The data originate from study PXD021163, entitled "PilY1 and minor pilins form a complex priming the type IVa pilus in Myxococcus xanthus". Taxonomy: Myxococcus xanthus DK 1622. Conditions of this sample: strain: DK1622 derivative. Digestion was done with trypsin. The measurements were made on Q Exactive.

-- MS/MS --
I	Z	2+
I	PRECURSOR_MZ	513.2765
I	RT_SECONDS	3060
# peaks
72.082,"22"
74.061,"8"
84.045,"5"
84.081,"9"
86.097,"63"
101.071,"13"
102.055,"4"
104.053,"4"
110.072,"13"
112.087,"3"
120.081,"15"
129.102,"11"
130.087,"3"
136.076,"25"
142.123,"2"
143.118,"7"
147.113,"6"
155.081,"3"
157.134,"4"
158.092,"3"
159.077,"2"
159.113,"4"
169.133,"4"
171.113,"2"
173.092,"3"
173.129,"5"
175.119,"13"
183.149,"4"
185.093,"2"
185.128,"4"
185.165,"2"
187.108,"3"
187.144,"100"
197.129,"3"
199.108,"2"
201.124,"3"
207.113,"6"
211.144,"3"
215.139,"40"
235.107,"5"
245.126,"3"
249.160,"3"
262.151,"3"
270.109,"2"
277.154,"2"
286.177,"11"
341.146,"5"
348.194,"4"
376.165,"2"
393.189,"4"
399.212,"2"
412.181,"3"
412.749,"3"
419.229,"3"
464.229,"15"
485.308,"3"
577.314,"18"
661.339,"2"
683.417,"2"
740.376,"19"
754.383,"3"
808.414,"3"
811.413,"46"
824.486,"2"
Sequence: TLAYLAMSR, 0.99
PTMs: none
Calculated mass: 1024.5376 Da
Share of listed intensity explained: 69%
Backbone bonds with an ion: 7 of 8
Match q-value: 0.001
Fragment ions: 187.144 = a2, 86.097 = imm L/I, 811.413 = y7, 215.139 = b2, 136.076 = imm Y, 740.376 = y6, 577.314 = y5, 464.229 = y4, 175.119 = y1, 286.177 = b3, 74.061 = a1, 207.113 = internal AY-CO, 235.107 = internal AY, 185.128 = internal LA, 157.134 = internal LA-CO, 393.189 = y3, 104.053 = imm M, 348.194 = internal LAY, 245.126 = y2-NH3, 158.092 = y1-NH3, 112.087 = imm R-NH3, 262.151 = y2, 197.129 = b2-H2O, 249.160 = internal YL-CO, 419.229 = internal AYLA, 376.165 = y3-NH3, 277.154 = internal YL